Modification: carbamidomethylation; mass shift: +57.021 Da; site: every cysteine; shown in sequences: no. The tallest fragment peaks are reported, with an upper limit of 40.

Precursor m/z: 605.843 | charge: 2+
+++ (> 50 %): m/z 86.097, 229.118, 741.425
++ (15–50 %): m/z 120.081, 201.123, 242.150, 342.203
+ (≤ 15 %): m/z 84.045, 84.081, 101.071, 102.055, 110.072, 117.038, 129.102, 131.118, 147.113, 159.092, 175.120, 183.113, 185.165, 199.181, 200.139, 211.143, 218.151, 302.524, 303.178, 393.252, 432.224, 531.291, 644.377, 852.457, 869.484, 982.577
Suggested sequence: DLLQPLVEQR
Probability: 0.99
Other possibilities: -
Modified residues: none
Formula: C53H91N15O17
Calculated monoisotopic mass: 1209.6717 Da
Share of listed intensity explained: 87%
Cleavages seen: 8 of 9
Protein match: Amino-acid N-acetyltransferase (NMQ05_15685, A0ACD4B4W9)
Measured neutral mass: 1209.671 Da
Fragment matches: 175.12 (y(1)); 303.18 (y(2)); 432.22 (y(3)); 531.29 (y(4)); 644.38 (y(5)); 741.43 (y(6)); 869.48 (y(7)); 982.58 (y(8)); 229.12 (b(2)); 342.20 (b(3)); 852.46 (y(7)-NH3); 201.12 (a(2)); 211.14 (int. PL); 242.15 (int. LQ); 84.05 (immonium E-H2O); 86.10 (immonium L/I); 101.07 (immonium Q); 102.06 (immonium E)

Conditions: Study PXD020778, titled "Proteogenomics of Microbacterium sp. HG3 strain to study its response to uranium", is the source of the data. Sample from Microbacterium sp. The sample: strain: HG3. Proteins were subjected to digestion with trypsin. Acquisition was done on Q Exactive HF.